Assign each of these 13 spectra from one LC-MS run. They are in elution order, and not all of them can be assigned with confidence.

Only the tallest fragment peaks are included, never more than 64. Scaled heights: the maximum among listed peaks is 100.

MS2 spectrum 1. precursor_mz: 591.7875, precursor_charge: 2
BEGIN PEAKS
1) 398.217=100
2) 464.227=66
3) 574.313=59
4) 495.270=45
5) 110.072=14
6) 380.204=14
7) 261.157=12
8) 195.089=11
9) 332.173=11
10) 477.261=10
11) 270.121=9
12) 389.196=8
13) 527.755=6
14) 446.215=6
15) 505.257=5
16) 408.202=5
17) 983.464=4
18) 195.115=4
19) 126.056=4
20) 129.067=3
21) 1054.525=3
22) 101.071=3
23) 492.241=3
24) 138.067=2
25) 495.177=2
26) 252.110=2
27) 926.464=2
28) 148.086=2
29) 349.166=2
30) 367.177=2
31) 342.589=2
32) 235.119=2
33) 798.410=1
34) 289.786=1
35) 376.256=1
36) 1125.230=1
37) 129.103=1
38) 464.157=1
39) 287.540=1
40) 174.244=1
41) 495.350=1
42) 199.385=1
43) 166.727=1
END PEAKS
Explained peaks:
376.256  y3 +KTK
926.464  y7
983.464  y8 +G
492.241  y8++
1054.525  y9 +A
527.755  y9++
129.067  b2 +GA
129.103  y1-H2O
101.071  a2
Best hit: GAAGEEYEKTK (confidence 90%)
PTMs: none; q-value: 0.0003

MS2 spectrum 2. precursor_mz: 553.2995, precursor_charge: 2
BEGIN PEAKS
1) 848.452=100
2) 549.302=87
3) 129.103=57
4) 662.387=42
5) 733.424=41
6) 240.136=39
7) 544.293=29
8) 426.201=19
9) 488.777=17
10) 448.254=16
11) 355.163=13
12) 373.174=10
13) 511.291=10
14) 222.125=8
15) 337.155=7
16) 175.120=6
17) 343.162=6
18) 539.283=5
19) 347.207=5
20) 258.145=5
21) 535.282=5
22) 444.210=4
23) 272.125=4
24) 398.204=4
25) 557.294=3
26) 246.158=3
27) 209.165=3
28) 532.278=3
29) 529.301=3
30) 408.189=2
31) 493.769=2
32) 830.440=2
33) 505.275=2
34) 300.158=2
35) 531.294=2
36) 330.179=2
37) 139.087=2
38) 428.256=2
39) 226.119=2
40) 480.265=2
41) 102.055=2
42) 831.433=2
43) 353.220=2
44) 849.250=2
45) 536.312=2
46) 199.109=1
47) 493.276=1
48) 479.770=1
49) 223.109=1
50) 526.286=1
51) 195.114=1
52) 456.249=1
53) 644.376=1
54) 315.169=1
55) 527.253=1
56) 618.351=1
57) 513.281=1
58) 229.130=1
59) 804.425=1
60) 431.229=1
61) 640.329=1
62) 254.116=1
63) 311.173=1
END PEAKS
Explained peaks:
175.120  y1 +R
246.158  y2 +A
347.207  y3 +T
448.254  y4 +T
549.302  y5 +T
662.387  y6 +I
733.424  y7 +A
848.452  y8 +D
488.777  y9++ +K
258.145  b2 +EK
373.174  b3 +D
444.210  b4 +A
557.294  b5 +I
229.130  y2-NH3
330.179  y3-NH3
431.229  y4-NH3
531.294  y5-H2O
532.278  y5-NH3
644.376  y6-H2O
830.440  y8-H2O
831.433  y8-NH3
479.770  y9-H2O++
480.265  y9-NH3++
240.136  b2-H2O
355.163  b3-H2O
426.201  b4-H2O
539.283  b5-H2O
640.329  b6-H2O
102.055  a1
529.301  a5
544.293  precursor-H2O++
300.158  internal DAI
315.169  internal KDA
Best hit: EKDAITTTAR (confidence 99%)
PTMs: none; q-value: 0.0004

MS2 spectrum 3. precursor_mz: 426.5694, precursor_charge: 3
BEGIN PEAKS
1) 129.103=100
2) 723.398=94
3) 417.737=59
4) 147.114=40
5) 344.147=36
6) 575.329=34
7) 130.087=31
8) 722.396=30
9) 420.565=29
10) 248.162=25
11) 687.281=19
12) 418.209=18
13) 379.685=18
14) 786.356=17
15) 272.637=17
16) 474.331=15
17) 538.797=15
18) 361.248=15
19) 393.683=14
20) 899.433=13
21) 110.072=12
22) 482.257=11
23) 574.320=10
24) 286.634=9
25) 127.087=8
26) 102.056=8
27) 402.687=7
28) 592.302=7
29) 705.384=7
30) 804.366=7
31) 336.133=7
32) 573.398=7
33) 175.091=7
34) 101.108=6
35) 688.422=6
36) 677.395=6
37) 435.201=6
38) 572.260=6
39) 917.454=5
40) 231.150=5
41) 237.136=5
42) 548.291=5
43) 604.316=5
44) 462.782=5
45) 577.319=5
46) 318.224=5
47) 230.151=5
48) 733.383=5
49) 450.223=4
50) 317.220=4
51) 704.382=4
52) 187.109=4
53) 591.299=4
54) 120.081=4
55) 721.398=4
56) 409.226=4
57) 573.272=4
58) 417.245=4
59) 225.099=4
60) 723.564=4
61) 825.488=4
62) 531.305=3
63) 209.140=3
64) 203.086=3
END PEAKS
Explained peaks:
147.114  y1 +K
248.162  y2 +T
361.248  y3 +I
474.331  y4 +I
573.398  y5 +V
688.422  y6 +D
825.488  y7 +H
462.782  y8++ +V
531.305  y9++ +H
804.366  b7
402.687  b7++
917.454  b8 +I
129.103  y1-H2O
130.087  y1-NH3
230.151  y2-H2O
336.133  b3-H2O
435.201  b4-H2O
572.260  b5-H2O
286.634  b5-H2O++
687.281  b6-H2O
344.147  b6-H2O++
786.356  b7-H2O
393.683  b7-H2O++
899.433  b8-H2O
450.223  b8-H2O++
102.056  a1
420.565  precursor-H2O+++
209.140  internal HV-CO
225.099  internal SH
237.136  internal HV
101.108  imm K
110.072  imm H
Best hit: ESHVHDVIITK (confidence 99%)
PTMs: none; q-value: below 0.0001

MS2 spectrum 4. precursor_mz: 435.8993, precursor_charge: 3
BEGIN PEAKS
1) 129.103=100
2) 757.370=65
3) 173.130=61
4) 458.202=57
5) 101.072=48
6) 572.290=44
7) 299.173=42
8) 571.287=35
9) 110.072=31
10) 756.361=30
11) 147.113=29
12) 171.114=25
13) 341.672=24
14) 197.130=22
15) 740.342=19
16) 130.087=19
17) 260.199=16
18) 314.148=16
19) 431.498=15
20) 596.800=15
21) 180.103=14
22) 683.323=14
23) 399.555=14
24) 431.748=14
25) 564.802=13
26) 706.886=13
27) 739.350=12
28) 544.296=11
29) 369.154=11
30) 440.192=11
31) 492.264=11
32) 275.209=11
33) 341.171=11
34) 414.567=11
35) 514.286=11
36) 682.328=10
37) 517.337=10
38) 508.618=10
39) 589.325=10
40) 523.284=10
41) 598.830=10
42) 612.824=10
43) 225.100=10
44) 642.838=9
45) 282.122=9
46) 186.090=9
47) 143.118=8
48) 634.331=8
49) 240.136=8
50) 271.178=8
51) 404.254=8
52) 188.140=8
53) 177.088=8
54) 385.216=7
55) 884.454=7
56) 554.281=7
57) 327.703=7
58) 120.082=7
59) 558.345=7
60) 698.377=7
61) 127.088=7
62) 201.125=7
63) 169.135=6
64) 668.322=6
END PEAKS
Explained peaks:
147.113  y1 +K
260.199  y2 +L
589.325  y5 +EAE
523.284  y10++
596.800  y11++ +M(ox)
129.103  y1-H2O
130.087  y1-NH3
572.290  y5-NH3
564.802  y11-CH4SO++
197.130  b2-CH4SO
571.287  b11-H2O++
414.567  precursor-CH4SO+++
Best hit: LM(ox)EGAAKEAELK (confidence 90%)
PTMs: oxidation on M2; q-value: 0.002

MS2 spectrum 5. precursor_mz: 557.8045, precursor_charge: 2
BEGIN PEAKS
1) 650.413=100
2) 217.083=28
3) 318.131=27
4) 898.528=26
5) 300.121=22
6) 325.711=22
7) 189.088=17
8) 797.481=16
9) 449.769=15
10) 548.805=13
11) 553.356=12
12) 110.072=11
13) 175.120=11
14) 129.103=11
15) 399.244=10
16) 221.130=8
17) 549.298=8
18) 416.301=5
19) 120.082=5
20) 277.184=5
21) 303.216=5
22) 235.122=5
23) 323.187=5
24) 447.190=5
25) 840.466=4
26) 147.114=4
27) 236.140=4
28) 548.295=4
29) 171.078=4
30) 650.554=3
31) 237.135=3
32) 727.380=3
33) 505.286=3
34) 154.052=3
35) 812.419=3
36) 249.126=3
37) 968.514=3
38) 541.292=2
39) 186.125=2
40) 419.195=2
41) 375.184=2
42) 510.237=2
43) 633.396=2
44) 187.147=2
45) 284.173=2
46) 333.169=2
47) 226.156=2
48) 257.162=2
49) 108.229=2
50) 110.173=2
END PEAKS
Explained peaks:
175.120  y1 +R
303.216  y2 +K
416.301  y3 +L
553.356  y4 +H
277.184  y4++
650.413  y5 +P
325.711  y5++
797.481  y6 +F
399.244  y6++
898.528  y7 +T
449.769  y7++
217.083  b2 +SE
318.131  b3 +T
505.286  y8-H2O++
300.121  b3-H2O
447.190  b4-H2O
189.088  a2
548.805  precursor-H2O++
549.298  precursor-NH3++
221.130  internal TF-CO
235.122  internal PH
249.126  internal TF
110.072  imm H
120.082  imm F
Best hit: SETFPHLKR (confidence 90%)
PTMs: none; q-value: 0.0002

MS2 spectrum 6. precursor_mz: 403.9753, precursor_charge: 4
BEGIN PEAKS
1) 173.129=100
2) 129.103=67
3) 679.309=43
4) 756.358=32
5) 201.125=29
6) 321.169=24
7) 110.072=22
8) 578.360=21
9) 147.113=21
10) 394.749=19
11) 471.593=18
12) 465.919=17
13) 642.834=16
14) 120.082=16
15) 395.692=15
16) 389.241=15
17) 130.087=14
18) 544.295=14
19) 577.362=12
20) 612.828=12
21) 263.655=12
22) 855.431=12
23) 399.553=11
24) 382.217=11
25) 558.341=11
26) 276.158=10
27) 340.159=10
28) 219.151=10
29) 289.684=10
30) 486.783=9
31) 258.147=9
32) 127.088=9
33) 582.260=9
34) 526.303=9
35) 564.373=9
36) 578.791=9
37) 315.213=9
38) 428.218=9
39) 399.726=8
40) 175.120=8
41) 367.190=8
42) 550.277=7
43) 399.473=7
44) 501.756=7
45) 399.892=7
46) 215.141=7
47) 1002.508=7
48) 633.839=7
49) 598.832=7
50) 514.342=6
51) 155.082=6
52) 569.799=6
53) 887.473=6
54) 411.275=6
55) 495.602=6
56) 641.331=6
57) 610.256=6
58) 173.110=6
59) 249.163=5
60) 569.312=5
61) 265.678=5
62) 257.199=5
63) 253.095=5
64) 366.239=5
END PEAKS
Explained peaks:
147.113  y1 +K
276.158  y2 +E
389.241  y3 +L
526.303  y4 +H
263.655  y4++
641.331  y5 +D
321.169  y5++
756.358  y6 +D
855.431  y7 +V
428.218  y7++
1002.508  y8 +F
501.756  y8++
550.277  y9++ +P
367.190  y9+++
578.791  y10++ +G
642.834  y11++ +K
471.593  y12+++ +K
382.217  y13++++ +L
201.125  b2 +SL
514.342  b5 +KKG
486.783  b9++
544.295  b10++ +D
612.828  b11++ +H
129.103  y1-H2O
130.087  y1-NH3
258.147  y2-H2O
633.839  y11-H2O++
249.163  b5-NH3++
173.129  a2
399.473  precursor-H2O++++
399.726  precursor-NH3++++
127.088  internal GP-CO
155.082  internal GP
253.095  internal DH
257.199  internal KK
411.275  internal KKGP
110.072  imm H
120.082  imm F
Best hit: SLKKGPFVDDHLEK (confidence 99%)
PTMs: none; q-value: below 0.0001

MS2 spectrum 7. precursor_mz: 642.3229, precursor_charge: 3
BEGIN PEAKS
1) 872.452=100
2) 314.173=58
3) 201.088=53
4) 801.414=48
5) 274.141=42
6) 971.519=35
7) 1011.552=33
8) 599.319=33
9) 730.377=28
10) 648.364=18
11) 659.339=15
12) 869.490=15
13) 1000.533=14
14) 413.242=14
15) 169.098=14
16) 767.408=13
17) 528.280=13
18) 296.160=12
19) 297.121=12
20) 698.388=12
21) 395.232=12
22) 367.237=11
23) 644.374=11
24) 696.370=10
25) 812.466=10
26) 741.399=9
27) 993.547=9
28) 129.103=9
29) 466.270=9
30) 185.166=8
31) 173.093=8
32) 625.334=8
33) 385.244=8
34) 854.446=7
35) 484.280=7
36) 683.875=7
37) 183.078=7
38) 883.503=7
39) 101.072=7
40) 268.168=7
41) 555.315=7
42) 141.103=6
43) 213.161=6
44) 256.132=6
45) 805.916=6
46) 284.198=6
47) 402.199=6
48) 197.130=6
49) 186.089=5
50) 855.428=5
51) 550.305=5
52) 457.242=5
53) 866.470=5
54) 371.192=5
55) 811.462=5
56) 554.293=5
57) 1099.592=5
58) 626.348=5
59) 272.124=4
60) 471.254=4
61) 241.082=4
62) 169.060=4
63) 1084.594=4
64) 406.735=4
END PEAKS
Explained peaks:
644.374  y6
812.466  y8 +PA
406.735  y8++
869.490  y9 +G
1000.533  y10 +M
1099.592  y11 +V
550.305  y11++
648.364  y13++ +PV
683.875  y14++ +A
741.399  y15++ +D
805.916  y16++ +E
129.103  y1-H2O
274.141  y3-NH3
314.173  y6-NH3++
698.388  y7-NH3
169.060  b2-H2O
297.121  b3-H2O
268.168  internal APV
367.237  internal APVV
101.072  imm Q
Best hit: EGQEDAPVVMGPAPQKGSK (confidence 99%)
PTMs: none; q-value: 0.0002
Apparently also in the isolation window: EALVAAAKEQPAS (2+), giving b2 201.088, y4 402.199, b4 413.242, b5 484.280, b6 555.315, y6 659.339, y7 730.377, y8 801.414, y9 872.452, y10 971.519, b10 1011.552

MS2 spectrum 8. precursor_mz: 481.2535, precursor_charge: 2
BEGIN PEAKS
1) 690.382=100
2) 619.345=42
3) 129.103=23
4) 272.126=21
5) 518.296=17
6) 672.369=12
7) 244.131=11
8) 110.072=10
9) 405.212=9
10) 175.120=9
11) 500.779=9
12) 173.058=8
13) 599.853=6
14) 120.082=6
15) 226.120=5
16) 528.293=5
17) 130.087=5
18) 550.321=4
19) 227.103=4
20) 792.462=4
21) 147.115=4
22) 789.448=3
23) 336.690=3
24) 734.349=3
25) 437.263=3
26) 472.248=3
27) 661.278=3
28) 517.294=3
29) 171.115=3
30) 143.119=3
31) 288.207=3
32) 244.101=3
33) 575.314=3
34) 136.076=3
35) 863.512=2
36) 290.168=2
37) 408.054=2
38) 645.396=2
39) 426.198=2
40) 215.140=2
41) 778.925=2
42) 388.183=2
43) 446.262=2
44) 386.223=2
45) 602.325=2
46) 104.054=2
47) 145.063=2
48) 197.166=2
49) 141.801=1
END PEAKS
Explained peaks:
175.120  y1 +R
405.212  y3 +TE
518.296  y4 +L
619.345  y5 +T
690.382  y6 +A
789.448  y7 +V
173.058  b2 +DG
272.126  b3 +V
388.183  y3-NH3
672.369  y6-H2O
336.690  y6-H2O++
386.223  y7-H2O++
426.198  b5-H2O
145.063  a2
244.131  a3
472.248  precursor-H2O++
143.119  internal VA-CO
171.115  internal VA
215.140  internal TL
Best hit: DGVATLTER (confidence 99%)
PTMs: none; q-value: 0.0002

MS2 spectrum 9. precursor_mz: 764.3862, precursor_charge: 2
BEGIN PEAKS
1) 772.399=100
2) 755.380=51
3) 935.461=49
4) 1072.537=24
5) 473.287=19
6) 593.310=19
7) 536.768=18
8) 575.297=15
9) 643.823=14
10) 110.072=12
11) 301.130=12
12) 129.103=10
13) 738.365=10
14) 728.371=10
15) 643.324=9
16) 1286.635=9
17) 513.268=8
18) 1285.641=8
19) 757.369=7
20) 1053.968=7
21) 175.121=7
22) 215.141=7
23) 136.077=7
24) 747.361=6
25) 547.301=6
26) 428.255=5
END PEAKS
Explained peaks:
175.121  y1 +R
473.287  y5
772.399  y8 +PSD
935.461  y9 +Y
1072.537  y10 +H
536.768  y10++
1285.641  y13 +GGV
643.324  y13++
593.310  b6
575.297  b6-H2O
738.365  b7-H2O
215.141  a2
755.380  precursor-H2O++
301.130  internal HY
110.072  imm H
136.077  imm Y
643.823  y13++ iso1
1286.635  y13 iso1
Best hit: EIGGVHYPSDVAAGR (confidence 90%)
PTMs: none; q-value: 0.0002

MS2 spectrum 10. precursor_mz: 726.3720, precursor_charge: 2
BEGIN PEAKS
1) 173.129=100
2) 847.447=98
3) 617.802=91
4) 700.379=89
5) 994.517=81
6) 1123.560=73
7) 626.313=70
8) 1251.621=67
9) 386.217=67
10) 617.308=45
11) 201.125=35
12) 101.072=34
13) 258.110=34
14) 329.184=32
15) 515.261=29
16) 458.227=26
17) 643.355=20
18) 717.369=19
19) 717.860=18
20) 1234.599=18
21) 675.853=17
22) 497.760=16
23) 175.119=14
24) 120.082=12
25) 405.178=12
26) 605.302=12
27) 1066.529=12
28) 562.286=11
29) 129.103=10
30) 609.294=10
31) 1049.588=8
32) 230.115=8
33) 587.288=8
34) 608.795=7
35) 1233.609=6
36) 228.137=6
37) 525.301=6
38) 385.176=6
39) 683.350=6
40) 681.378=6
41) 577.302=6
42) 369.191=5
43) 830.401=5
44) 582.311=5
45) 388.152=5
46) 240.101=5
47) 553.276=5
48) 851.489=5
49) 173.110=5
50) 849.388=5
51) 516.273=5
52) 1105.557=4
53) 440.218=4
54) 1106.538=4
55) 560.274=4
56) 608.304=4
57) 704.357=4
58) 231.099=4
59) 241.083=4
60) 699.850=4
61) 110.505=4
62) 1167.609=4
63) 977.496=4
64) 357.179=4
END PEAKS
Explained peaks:
175.119  y1 +R
386.217  y3 +PN
515.261  y4 +E
643.355  y5 +K
700.379  y6 +G
847.447  y7 +F
994.517  y8 +F
497.760  y8++
1123.560  y9 +E
562.286  y9++
1251.621  y10 +Q
626.313  y10++
675.853  y11++ +V
201.125  b2 +TV
329.184  b3 +Q
458.227  b4 +E
605.302  b5 +F
1066.529  b9
369.191  y3-NH3
683.350  y6-NH3
977.496  y8-NH3
1105.557  y9-H2O
1106.538  y9-NH3
553.276  y9-H2O++
1233.609  y10-H2O
1234.599  y10-NH3
617.308  y10-H2O++
617.802  y10-NH3++
440.218  b4-H2O
587.288  b5-H2O
173.129  a2
577.302  a5
717.369  precursor-H2O++
717.860  precursor-NH3++
228.137  internal VQ
230.115  internal QE-CO
240.101  internal QE-H2O
258.110  internal QE
357.179  internal VQE
405.178  internal QEF
101.072  imm Q
120.082  imm F
Best hit: TVQEFFGKEPNR (confidence 99%)
PTMs: none; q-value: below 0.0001

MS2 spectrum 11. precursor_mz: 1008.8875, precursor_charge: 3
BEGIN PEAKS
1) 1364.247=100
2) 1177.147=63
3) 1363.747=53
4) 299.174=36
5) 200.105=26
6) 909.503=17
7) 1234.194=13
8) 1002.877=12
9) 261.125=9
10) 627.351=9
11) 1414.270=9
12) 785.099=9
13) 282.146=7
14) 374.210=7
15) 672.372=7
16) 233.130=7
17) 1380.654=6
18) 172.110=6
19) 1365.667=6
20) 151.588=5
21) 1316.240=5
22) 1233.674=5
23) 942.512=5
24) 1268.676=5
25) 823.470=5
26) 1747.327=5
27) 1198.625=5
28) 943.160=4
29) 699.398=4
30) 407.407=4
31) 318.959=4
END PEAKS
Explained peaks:
627.351  y7
1177.147  y24++
1363.747  y27++ +PYL
909.503  y27+++
200.105  b2 +QA
299.174  b3 +V
672.372  b6 +PYL
282.146  b3-NH3
172.110  a2
1002.877  precursor-H2O+++
233.130  internal PY-CO
261.125  internal PY
374.210  internal PYL
1364.247  y27++ iso1
Best hit: QAVPYLPLEAVRPGHKAPETTAAPSAGPAK (confidence 60%); something else (confidence 40%)

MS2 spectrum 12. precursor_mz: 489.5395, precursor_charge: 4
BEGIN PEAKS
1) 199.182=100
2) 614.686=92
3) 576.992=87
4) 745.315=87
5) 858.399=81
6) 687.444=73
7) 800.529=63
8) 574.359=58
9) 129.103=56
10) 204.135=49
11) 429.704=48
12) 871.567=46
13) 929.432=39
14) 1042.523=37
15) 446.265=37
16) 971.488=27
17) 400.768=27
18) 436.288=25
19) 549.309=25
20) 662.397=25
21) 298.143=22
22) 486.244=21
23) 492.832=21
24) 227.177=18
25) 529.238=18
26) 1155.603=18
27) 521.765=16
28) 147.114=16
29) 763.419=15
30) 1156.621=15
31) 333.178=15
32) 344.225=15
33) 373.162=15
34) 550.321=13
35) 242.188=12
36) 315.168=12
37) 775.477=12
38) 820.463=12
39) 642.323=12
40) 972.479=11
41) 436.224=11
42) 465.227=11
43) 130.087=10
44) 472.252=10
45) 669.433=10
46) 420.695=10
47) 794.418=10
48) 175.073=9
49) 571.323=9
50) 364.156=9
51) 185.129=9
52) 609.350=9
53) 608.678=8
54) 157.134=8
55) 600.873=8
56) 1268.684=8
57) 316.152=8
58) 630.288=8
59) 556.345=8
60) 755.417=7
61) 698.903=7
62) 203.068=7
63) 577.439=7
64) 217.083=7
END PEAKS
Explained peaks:
147.114  y1 +K
204.135  y2 +G
333.178  y3 +E
446.265  y4 +I
574.359  y5 +K
687.444  y6 +L
344.225  y6++
800.529  y7 +L
400.768  y7++
871.567  y8 +A
436.288  y8++
492.832  y9++ +L
600.873  y11++ +TD
576.992  y16+++
614.686  y17+++ +I
227.177  b2 +II
971.488  b9
486.244  b9++
1155.603  b11 +LA
1268.684  b12 +L
129.103  y1-H2O
130.087  y1-NH3
315.168  y3-H2O
316.152  y3-NH3
556.345  y5-H2O
669.433  y6-H2O
199.182  a2
157.134  internal LA-CO
185.129  internal LA
217.083  internal TD
242.188  internal LK
Best hit: IIGRDAETDLALLKIEGK (confidence 99%)
PTMs: none; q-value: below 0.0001
Apparently also in the isolation window: DSLLISMAK (2+), giving b2 203.068, y4 436.224, y5 549.309, y6 662.397, y7 775.477

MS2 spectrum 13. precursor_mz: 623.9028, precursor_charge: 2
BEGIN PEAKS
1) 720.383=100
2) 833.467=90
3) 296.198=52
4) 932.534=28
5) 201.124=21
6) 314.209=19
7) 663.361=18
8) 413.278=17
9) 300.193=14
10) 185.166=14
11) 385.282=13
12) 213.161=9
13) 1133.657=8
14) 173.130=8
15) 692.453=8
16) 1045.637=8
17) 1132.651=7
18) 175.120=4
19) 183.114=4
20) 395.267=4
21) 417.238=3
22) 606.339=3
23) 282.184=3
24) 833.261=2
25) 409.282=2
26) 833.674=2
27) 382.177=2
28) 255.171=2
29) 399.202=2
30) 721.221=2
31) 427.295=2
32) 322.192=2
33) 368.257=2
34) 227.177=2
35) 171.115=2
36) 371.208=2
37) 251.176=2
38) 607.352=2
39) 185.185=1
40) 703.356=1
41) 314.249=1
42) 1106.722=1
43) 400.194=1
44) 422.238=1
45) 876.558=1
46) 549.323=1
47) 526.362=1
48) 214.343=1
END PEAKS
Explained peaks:
175.120  y1 +R
692.453  y6
876.558  y8 +AI
201.124  b2 +LS
300.193  b3 +V
183.114  b2-H2O
282.184  b3-H2O
173.130  a2
Best hit: LSVAAIPLPPLR (confidence 90%)
PTMs: none; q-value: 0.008
Apparently also in the isolation window: ISLVIGGGNIFR (2+), giving b3 314.209, y2 322.192, b4 413.278, b5 526.362, y5 606.339, y6 663.361, y7 720.383, y8 833.467, y9 932.534, y11 1132.651

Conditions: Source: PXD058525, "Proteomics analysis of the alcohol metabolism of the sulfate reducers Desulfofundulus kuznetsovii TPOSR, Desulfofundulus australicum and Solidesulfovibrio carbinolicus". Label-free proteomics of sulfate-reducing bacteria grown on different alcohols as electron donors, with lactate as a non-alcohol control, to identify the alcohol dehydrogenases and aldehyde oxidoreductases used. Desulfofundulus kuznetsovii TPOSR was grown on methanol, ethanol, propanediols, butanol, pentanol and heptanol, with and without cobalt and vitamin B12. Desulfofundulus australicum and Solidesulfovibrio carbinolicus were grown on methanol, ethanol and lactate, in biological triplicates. Experimental condition: material: cells; genotype: wild type; treatment: electron donor: ethanol; dose: 20 mM; medium: sulfate basal medium with cobalt and vitamin B12; time: mid-exponential phase. Protein cleavage by trypsin. Data were collected with HCD fragmentation on Orbitrap Exploris 480.